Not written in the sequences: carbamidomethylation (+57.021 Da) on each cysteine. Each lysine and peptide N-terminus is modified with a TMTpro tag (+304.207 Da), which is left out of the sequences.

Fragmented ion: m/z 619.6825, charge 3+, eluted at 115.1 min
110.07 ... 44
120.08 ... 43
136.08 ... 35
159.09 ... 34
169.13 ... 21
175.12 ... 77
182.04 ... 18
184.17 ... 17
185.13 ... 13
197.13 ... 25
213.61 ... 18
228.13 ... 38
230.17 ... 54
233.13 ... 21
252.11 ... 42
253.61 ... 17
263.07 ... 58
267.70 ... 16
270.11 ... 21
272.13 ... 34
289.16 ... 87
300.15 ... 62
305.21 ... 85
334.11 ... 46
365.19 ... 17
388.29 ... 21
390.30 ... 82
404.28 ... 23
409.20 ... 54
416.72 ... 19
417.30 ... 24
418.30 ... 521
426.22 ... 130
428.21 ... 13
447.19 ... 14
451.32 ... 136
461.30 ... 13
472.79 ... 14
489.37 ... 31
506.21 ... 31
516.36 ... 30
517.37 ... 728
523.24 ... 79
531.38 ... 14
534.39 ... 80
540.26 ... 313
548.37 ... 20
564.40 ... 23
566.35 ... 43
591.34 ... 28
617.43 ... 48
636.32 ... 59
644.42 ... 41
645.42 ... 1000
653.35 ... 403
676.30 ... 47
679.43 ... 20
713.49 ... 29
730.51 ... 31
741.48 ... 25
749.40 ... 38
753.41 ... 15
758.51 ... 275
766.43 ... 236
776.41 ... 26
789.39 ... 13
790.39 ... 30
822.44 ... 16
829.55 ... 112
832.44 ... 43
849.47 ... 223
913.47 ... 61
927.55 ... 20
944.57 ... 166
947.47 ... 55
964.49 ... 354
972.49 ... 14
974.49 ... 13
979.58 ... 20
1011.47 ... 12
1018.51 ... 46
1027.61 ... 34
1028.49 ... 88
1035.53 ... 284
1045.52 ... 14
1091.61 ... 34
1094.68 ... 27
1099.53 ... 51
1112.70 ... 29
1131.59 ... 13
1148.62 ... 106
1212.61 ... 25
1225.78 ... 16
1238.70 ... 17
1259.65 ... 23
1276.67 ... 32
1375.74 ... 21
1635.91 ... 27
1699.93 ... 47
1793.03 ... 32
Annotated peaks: imm(H) at 110.07, y1+ at 175.12, internal LA at 185.13, y3++ at 213.61, internal VQ at 228.13, internal NH at 252.11, internal DM(ox) at 263.07, y2-NH3+ at 272.13, y2+ at 289.16, internal LAD at 300.15, tag ion at 305.21, internal ADM(ox) at 334.11, a1+ at 390.30, y3-NH3+ at 409.20, b1+ at 418.30, y3+ at 426.22, internal QLAD at 428.21, internal LADM(ox) at 447.19, a2+ at 489.37, b2+ at 517.37, y4-NH3+ at 523.24, y4+ at 540.26, a3+ at 617.43, y5-NH3+ at 636.32, b3+ at 645.42, y5+ at 653.35, a4+ at 730.51, b4-NH3+ at 741.48, y6-NH3+ at 749.40, b4+ at 758.51, y6+ at 766.43, b5+ at 829.55, y7-CH4SO+ at 849.47, y7+ at 913.47, b6-NH3+ at 927.55, b6+ at 944.57, y8-CH4SO+ at 964.49, y8-NH3+ at 1011.47, b7-CH4SO+ at 1027.61, y8+ at 1028.49, y9-CH4SO+ at 1035.53, b7+ at 1091.61, y9+ at 1099.53, y10-CH4SO+ at 1148.62, y10+ at 1212.61, y11-CH4SO+ at 1276.67, y12-CH4SO+ at 1375.74
Rank 1: LVQLADM(ox)LLNHNR
Estimated confidence: secure
Lower-ranked matches: none found
Theoretical neutral mass: 1856.0263 Da; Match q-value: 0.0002; Protein: Myb-binding protein 1A (Mybbp1a, Q7TPV4); Species: Mus musculus; Neutral mass: 1856.026 Da; Order taken from the database: none

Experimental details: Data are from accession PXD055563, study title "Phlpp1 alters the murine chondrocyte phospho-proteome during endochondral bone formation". Organism(s): Mus musculus. The protein sample was treated with trypsin for digestion. Analysis was carried out on Orbitrap Fusion Lumos.